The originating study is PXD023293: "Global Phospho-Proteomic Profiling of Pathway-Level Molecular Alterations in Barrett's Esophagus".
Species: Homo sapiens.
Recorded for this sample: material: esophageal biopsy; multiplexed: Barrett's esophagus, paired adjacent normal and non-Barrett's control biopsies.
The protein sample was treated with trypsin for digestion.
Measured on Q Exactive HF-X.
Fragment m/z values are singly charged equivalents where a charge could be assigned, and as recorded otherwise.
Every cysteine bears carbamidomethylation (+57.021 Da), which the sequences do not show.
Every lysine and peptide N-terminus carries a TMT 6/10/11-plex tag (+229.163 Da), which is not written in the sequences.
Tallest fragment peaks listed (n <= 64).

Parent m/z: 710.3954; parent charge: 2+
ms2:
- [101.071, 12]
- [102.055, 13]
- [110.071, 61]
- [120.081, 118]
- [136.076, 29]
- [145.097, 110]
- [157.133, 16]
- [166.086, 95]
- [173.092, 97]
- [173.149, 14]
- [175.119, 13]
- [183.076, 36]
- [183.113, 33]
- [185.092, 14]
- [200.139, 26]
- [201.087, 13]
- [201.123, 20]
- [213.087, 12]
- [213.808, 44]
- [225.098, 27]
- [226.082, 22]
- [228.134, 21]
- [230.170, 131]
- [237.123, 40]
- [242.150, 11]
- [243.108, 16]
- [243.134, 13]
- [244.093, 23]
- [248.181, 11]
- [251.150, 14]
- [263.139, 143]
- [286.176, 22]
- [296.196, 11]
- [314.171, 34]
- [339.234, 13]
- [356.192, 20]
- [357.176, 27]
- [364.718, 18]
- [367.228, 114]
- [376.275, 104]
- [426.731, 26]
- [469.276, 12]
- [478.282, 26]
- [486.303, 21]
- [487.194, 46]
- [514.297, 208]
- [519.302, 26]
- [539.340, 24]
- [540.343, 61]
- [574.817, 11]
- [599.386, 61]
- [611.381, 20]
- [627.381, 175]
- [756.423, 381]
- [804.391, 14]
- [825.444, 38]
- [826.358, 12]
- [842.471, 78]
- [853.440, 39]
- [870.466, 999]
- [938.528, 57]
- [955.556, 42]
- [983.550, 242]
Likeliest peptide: HFLENLVTAF (prob. 99%)
Molecular formula: C65[13C]4H103N14[15N]O17
Calculated mass: 1418.7761 Da
Error: +0.1 ppm
Cleavages seen: 8 of 9
Protein: Collagen alpha-1(XIV) chain (COL14A1, Q05707)
Position in protein: 179-188
Observed mass: 1418.776 Da
Peptide ends: one end was not made by the enzyme
Matched peaks:
- imm. E, 102.055
- imm. H, 110.071
- imm. F, 120.081
- int. TA-CO, 145.097
- y1, 166.086
- int. TA, 173.092
- int. VT-H2O, 183.113
- int. NL-CO, 200.139
- int. VT, 201.123
- int. EN-H2O, 226.082
- int. NL, 228.134
- whole tag, 230.170
- y2, 237.123
- int. LE, 243.134
- int. EN, 244.093
- a1, 339.234
- int. LEN, 357.176
- b1, 367.228
- b5-H2O++, 426.731
- a2, 486.303
- b2, 514.297
- a3, 599.386
- b3, 627.381
- b4, 756.423
- a5, 842.471
- b5-NH3, 853.440
- b5, 870.466
- a6, 955.556
- b6, 983.550